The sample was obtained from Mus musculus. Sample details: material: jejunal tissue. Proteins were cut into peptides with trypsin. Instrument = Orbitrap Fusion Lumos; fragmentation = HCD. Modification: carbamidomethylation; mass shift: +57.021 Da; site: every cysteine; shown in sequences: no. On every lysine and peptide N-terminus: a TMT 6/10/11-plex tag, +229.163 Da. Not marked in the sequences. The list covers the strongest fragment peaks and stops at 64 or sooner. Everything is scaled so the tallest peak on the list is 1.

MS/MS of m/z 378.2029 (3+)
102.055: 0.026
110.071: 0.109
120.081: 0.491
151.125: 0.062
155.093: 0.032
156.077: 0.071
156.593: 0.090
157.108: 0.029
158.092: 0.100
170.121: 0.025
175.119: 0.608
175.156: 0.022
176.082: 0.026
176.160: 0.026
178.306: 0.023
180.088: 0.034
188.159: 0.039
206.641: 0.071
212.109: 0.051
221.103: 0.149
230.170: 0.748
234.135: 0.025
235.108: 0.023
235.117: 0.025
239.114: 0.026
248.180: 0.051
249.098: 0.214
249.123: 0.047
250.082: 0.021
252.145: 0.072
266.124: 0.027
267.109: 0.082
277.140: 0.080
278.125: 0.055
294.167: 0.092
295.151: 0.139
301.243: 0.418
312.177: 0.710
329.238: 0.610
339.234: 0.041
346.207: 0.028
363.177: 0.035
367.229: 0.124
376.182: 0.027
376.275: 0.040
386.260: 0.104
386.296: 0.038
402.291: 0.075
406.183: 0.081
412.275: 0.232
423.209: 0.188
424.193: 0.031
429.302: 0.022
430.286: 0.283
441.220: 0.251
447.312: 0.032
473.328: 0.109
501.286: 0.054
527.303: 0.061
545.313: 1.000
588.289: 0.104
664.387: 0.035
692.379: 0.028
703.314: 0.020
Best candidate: VTDFEHR (prob. 0.99)
Chemical formula: C47[13C]4H78N13[15N]O15 | Monoisotopic mass: 1131.5876 Da | Error: -0.6 ppm | Matched intensity: 80% | Bonds covered: 6 of 6 | From protein: ATP-dependent 6-phosphofructokinase, platelet type (Pfkp, Q9WUA3) | Taxon: Mus musculus | Measured neutral mass: 1131.587 Da
Assignments:
175.12  y(1)
312.18  y(2)
156.59  y(2)²⁺
441.22  y(3)
588.29  y(4)
703.31  y(5)
235.11  y(5)³⁺
329.24  b(1)
430.29  b(2)
545.31  b(3)
692.38  b(4)
157.11  y(1)-H2O
158.09  y(1)-NH3
294.17  y(2)-H2O
295.15  y(2)-NH3
423.21  y(3)-H2O
424.19  y(3)-NH3
212.11  y(3)-H2O²⁺
412.28  b(2)-H2O
527.30  b(3)-H2O
301.24  a(1)
402.29  a(2)
664.39  a(4)
239.11  int EH-CO
249.10  int EH-H2O
267.11  int EH
102.06  imm E
110.07  imm H
120.08  imm F
230.17  whole tag